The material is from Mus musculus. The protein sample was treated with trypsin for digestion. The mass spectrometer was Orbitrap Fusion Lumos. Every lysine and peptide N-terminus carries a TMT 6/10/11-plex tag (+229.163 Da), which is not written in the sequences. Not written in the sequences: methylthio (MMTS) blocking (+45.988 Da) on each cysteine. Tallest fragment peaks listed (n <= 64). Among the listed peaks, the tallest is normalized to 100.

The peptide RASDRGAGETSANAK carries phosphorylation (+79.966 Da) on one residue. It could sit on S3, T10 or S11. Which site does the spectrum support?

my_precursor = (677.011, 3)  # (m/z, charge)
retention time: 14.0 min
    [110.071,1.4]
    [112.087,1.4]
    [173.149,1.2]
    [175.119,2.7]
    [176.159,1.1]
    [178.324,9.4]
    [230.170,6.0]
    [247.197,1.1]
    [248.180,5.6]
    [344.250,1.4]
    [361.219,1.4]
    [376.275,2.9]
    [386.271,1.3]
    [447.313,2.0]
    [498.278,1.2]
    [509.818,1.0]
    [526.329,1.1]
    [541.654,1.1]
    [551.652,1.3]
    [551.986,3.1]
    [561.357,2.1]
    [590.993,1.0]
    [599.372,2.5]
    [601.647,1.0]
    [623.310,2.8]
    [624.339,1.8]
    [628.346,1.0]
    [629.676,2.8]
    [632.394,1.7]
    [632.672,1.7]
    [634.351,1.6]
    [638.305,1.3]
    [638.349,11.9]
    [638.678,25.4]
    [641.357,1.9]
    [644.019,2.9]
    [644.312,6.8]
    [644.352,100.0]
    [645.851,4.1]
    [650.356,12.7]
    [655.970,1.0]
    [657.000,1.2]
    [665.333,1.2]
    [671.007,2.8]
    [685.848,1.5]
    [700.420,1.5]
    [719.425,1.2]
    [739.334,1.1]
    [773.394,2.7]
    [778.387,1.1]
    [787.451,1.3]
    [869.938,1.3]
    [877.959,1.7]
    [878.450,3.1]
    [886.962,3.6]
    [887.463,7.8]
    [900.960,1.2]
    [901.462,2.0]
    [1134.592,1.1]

Fits S3, not T10: y11^2 at 645.851, b4 at 739.334 and y10 at 1134.592. It is S3, and not S11, that fits y11^2 at 645.851, y5 at 719.425 and y10 at 1134.592. The site turns out to be S3: RAS(ph)DRGAGETSANAK.

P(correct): 99%
Ions assigned:
112.087 Imm-R-NH3
230.170 cleaved tag
376.275 y1
386.271 b1
447.313 y2
526.329 b3-H3PO4
561.357 y3
632.394 y4
641.357 b4-H3PO4
644.352 prec-H3PO4^3
645.851 y11^2
671.007 prec-H2O^3
685.848 b12-H3PO4^2
719.425 y5
739.334 b4
773.394 y14-H3PO4^2
778.387 b14-H3PO4^2
1134.592 y10